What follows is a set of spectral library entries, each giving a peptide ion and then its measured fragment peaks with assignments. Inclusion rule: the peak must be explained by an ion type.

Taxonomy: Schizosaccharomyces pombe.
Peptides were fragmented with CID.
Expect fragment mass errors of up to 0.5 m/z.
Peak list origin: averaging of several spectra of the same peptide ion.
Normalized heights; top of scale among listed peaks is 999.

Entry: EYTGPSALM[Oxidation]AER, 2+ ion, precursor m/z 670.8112
358.1 85 y3-NH3+ / 375.2 186 y3+ / 474.5 175 y9++ / 522.3 264 y4+ / 523.4 121 y4+ isotope / 524.8 689 y10++ / 617.2 285 b6-H2O+ or y5-H2O+ / 635.5 979 y5+ / 662.0 999 p-H2O++ / 688.2 112 b7-H2O+ or y6-H2O+ /
706.2 334 b7+ or y6+ / 801.4 206 b8-H2O+ / 890.5 395 y8+ / 947.4 265 y9+ / 948.6 137 y9+ isotope / 1048.5 174 y10+
Est. probability: 99%

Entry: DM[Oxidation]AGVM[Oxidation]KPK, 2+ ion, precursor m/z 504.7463
244.2 136 y2+ / 263.0 168 b2+ / 334.2 75 b3+ / 373.6 135 y7++ / 447.4 999 y8++ / 490.3 82 b5+ / 495.5 733 p-H2O++ / 519.4 182 y4+ / 520.3 38 y4+ isotope / 618.3 99 y5+ /
619.3 43 y5+ isotope / 675.3 415 y6+ / 746.4 531 y7+
Est. probability: 99%